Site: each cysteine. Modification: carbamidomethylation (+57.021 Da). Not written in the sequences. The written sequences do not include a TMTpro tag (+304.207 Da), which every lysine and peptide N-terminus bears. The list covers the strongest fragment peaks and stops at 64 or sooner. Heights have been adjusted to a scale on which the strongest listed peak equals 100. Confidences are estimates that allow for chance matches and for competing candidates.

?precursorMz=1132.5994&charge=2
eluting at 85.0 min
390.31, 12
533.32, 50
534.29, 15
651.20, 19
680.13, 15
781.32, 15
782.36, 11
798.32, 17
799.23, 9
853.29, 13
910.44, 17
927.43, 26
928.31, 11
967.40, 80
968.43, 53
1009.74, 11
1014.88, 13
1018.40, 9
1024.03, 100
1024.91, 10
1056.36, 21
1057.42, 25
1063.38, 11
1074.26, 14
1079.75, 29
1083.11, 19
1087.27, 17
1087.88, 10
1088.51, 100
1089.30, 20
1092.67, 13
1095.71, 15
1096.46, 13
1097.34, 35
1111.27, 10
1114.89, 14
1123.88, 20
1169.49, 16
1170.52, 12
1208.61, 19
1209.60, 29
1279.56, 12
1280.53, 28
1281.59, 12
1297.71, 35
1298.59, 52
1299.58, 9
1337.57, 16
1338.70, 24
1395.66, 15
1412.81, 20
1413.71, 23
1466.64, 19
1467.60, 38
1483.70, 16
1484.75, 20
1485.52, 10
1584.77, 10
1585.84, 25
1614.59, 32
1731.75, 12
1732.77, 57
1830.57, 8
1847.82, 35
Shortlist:
1. IDFTADQIEEFKEA - secure, 99%
Modified residues: only the fixed ones
Theoretical neutral mass: 2263.1869 Da
Intensity explained: 53%
Cleavages seen: 12 of 13
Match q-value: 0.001
From protein: Myosin light chain 4 (MYL4, P12829)
Location: 46-59
Protein's organism: Homo sapiens
Residues whose order the peaks leave open: I1-D2
Peak identities:
| m/z | ion |
|---|---|
| 651.20 | y3 |
| 798.32 | y4 |
| 927.43 | y5 |
| 1056.36 | y6 |
| 1169.49 | y7 |
| 1297.71 | y8 |
| 1412.81 | y9 |
| 1483.70 | y10 |
| 1584.77 | y11 |
| 1731.75 | y12 |
| 533.32 | b2 |
| 680.13 | b3 |
| 781.32 | b4 |
| 967.40 | b6 |
| 1095.71 | b7 |
| 1208.61 | b8 |
| 1337.57 | b9 |
| 1466.64 | b10 |
| 1024.03 | b12^2+ |
| 1088.51 | b13^2+ |
| 910.44 | y5-NH3 |
| 1279.56 | y8-H2O |
| 1395.66 | y9-NH3 |
| 390.31 | a1 |
| 1123.88 | prec-H2O^2+ |
| 534.29 | b2 iso1 |
| 799.23 | y4 iso1 |
| 928.31 | y5 iso1 |
| 968.43 | b6 iso1 |
| 1170.52 | y7 iso1 |

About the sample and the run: Source species: Homo sapiens. Digest: trypsin. Fragmentation was carried out by CID, with Orbitrap Fusion Lumos as the instrument. Low-resolution MS/MS; allow 0.5 m/z on fragment masses.